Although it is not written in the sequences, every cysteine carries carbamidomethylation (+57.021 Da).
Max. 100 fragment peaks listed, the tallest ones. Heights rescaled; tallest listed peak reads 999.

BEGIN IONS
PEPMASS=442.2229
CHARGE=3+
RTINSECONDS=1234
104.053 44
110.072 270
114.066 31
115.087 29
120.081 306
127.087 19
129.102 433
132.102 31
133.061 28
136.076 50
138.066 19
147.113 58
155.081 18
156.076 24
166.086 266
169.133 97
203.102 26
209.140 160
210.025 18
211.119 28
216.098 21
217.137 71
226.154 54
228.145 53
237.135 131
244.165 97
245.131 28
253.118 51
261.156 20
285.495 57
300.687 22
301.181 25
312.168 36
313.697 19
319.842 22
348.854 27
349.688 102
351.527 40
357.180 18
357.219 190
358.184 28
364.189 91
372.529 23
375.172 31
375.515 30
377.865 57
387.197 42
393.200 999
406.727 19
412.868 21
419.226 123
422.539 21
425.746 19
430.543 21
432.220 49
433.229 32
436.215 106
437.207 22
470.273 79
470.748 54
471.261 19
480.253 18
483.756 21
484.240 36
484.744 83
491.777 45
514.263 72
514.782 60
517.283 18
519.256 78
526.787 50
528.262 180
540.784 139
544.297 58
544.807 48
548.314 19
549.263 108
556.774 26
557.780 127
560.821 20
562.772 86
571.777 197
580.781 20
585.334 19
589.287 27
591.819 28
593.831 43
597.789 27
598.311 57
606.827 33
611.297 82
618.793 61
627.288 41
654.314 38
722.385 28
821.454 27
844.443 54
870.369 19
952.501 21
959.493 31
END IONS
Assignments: imm. M 104.053 | imm. F 120.081 | y1 166.086 | b2-NH3 211.119 | b2 228.145 | y2 253.118 | b7^2 349.688 | b8-NH3^2 419.226 | p-H2O^3 436.215 | b9-NH3^2 484.744 | b10-NH3^2 528.262 | y10^2 549.263 | b11-NH3^2 571.777 | y11-NH3^2 618.793 | y5 627.288 | y8 870.369
Rank 1: ARARGADRMSSF
Posterior probability: 90%
Mods: none
Molecular formula: C53H89N21O17S
Theoretical neutral mass: 1323.6466 Da
Error: +0.2 ppm
Explained intensity: 25%
Protein: Bifunctional purine biosynthesis protein ATIC (ATIC, P31939)
Organism: Homo sapiens
Precursor neutral mass: 1323.647 Da
Stretches of unproven order: A1-R2, A3-R4, G5-D7, R8-S10

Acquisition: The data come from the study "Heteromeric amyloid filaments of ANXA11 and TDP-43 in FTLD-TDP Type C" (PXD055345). Derived from Homo sapiens. Conditions of this sample: material: prefrontal cortex, sarkosyl-insoluble filament extract; clinical group: FTLD-TDP type C; extract: sarkosyl-insoluble, chymotrypsin digest; fraction: 4. Cleaved with chymotrypsin. Setup: Q Exactive Plus, HCD.